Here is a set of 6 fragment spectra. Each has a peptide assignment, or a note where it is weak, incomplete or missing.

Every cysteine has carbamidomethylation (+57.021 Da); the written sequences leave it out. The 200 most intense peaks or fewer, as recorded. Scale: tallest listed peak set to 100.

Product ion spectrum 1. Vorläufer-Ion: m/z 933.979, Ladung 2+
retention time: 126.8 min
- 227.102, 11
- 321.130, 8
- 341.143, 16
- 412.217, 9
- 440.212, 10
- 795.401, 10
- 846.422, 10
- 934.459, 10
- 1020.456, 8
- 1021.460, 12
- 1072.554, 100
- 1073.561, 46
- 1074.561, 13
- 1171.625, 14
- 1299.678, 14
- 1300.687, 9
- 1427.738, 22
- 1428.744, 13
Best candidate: GGPEVQQVPAGERPLWF
Estimated probability: 0.90
Elemental formula: C86H127N23O24; From protein: Fatty acid synthase (FASN, P49327); Protein positions: 478-494; Organism: Homo sapiens
Assignments: 227.102 [internal-PE]; 341.143 [b4]; 412.217 [a5]; 440.212 [b5]; 795.401 [b8]; 1072.554 [y9]; 1073.561 [y9 13C]; 1074.561 [y9 13C2]; 1171.625 [y10]; 1299.678 [y11]; 1300.687 [y11 13C]; 1427.738 [y12]; 1428.744 [y12 13C]

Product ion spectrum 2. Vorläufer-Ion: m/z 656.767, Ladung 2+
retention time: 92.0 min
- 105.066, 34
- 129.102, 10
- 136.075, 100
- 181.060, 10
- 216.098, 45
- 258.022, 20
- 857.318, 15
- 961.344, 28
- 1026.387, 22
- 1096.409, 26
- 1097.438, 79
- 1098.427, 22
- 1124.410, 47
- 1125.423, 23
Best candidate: SQASADEYSYVA with a sodium ion in place of a proton (+21.982 Da) (unlocalised)
Estimated probability: 0.40
Assignments: 136.075 [Imm-Y]; 216.098 [b2]; 961.344 [b9]; 1026.387 [y9]; 1096.409 [a10]; 1097.438 [y10]; 1124.410 [b10]; 1125.423 [b10 13C]

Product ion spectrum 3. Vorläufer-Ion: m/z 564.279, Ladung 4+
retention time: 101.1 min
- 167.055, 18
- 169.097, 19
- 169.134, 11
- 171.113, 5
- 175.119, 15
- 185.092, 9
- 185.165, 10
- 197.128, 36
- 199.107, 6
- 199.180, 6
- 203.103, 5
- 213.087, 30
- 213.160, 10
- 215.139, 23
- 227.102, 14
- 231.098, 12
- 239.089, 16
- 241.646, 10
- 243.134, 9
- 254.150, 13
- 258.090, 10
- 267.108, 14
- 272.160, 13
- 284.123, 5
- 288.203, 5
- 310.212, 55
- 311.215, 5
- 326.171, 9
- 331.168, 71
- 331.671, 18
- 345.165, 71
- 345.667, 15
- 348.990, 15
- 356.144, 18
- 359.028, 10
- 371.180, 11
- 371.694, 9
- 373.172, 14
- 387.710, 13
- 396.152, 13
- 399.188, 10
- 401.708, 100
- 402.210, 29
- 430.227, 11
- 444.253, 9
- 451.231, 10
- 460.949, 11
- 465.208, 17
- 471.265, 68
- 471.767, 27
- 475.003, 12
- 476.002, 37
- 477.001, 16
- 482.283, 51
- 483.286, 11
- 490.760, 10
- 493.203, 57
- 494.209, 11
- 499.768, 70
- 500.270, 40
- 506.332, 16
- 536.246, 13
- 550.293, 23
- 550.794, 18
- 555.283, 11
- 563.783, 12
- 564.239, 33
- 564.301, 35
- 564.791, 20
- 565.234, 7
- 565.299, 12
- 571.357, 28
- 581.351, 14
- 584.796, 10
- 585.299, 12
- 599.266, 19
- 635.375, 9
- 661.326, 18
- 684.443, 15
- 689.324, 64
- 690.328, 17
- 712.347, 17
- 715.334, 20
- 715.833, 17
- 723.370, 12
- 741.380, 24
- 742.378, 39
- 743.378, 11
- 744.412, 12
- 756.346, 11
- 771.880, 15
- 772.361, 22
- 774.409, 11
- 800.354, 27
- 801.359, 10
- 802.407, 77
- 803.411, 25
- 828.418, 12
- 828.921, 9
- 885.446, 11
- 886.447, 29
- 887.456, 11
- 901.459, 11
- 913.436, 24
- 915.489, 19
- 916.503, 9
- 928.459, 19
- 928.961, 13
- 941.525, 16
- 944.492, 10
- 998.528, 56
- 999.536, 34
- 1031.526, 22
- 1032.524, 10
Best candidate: PATEAELLTCHSAEYVGHLR
Estimated probability: 0.90
Elemental formula: C97H152N28O32S; From protein: Protein deacetylase HDAC6 (HDAC6, Q9UBN7); Protein positions: 530-549; Organism: Homo sapiens
Assignments: 169.097 [b2]; 175.119 [y1]; 241.646 [y4 2+]; 288.203 [y2]; 399.188 [b4]; 482.283 [y4]; 483.286 [y4 13C]; 581.351 [y5]; 584.796 [y10 2+]; 585.299 [y10 2+ 13C]; 599.266 [b6]; 712.347 [b7]; 715.334 [y12 2+]; 715.833 [y12 2+ 13C]; 744.412 [y6]; 771.880 [y13 2+]; 828.418 [y14 2+]; 828.921 [y14 2+ 13C]; 928.459 [y16 2+]; 928.961 [y16 2+ 13C]; 944.492 [y8]; 1031.526 [y9]; 1032.524 [y9 13C]

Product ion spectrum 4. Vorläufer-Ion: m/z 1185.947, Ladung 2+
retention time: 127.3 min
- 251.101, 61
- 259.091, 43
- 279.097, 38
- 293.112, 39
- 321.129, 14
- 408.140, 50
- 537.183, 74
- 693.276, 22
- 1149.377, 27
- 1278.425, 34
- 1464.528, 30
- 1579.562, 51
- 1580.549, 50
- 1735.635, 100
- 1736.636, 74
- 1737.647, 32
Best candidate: DYEEVGVDSVEGEGEEEGEEY with a sodium ion in place of a proton (+21.982 Da); the site is not settled
Estimated probability: 0.40
Assignments: 251.101 [a2]; 259.091 [internal-EE]; 279.097 [b2]; 293.112 [y2-H2O]; 408.140 [b3]; 537.183 [b4]; 693.276 [b6]; 1149.377 [y10]; 1278.425 [y11]; 1464.528 [y13]; 1579.562 [y14]; 1735.635 [y16]; 1736.636 [y16 13C]; 1737.647 [y16 13C2]

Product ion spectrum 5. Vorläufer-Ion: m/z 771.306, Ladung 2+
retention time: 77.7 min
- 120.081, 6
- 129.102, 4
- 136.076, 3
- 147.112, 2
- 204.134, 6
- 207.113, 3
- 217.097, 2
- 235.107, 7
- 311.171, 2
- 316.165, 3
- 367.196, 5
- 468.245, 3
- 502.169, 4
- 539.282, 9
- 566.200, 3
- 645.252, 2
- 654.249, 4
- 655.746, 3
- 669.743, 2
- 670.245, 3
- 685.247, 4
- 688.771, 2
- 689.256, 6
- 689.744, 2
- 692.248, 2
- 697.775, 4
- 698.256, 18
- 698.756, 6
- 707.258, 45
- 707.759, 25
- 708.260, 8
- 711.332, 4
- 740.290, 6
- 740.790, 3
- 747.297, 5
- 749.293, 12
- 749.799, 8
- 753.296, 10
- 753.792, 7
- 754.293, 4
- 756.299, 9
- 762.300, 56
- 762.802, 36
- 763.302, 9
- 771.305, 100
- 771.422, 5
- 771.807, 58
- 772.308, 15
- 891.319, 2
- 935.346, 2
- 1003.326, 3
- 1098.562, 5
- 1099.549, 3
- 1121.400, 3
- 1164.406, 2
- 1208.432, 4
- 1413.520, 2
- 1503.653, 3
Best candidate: FSVSGEGEGDATYGK and a calcium ion in place of two protons (+37.947 Da), position not fixed by the fragments
Estimated probability: 0.90
From protein: Green fluorescent protein (GFP, P42212); Protein positions: 27-41; Organism: Aequorea victoria
Assignments: 120.081 [Imm-F]; 129.102 [y1-H2O]; 136.076 [Imm-Y]; 147.112 [y1]; 204.134 [y2]; 207.113 [a2]; 217.097 [b2-H2O]; 235.107 [b2]; 316.165 [b3-H2O]; 367.196 [y3]; 468.245 [y4]; 539.282 [y5]; 645.252 [y13-H2O 2+]; 654.249 [y13 2+]; 688.771 [y14-H2O 2+]; 689.256 [y14-NH3 2+]; 697.775 [y14 2+]; 711.332 [y7]; 762.300 [prec-H2O 2+]; 762.802 [prec-H2O 2+ 13C]; 763.302 [prec-H2O 2+ 13C2]; 771.305 [prec 2+]; 771.807 [prec 2+ 13C]; 772.308 [prec 2+ 13C2]; 935.346 [y9]; 1003.326 [b10]; 1121.400 [y11]; 1208.432 [y12]

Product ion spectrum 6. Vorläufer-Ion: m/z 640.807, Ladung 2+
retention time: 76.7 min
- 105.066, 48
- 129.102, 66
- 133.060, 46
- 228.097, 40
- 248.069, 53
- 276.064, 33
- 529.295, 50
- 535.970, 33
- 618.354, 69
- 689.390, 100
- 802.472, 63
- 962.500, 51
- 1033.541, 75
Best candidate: SCACLASGSVLR
Estimated probability: 0.90
Elemental formula: C50H89N17O18S2; From protein: Protein deacetylase HDAC6 (HDAC6, Q9UBN7); Protein positions: 182-193; Organism: Homo sapiens
Assignments: 248.069 [b2]; 618.354 [y6]; 689.390 [y7]; 802.472 [y8]; 962.500 [y9]; 1033.541 [y10]

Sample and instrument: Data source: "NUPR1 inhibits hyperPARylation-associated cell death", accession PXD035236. The sample derives from Homo sapiens. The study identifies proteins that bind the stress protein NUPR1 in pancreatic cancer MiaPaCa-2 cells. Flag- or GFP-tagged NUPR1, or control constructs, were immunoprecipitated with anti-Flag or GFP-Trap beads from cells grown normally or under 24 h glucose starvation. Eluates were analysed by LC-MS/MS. Proteins were digested with trypsin. Instrument used: Q Exactive Plus. Fragmentation used: HCD.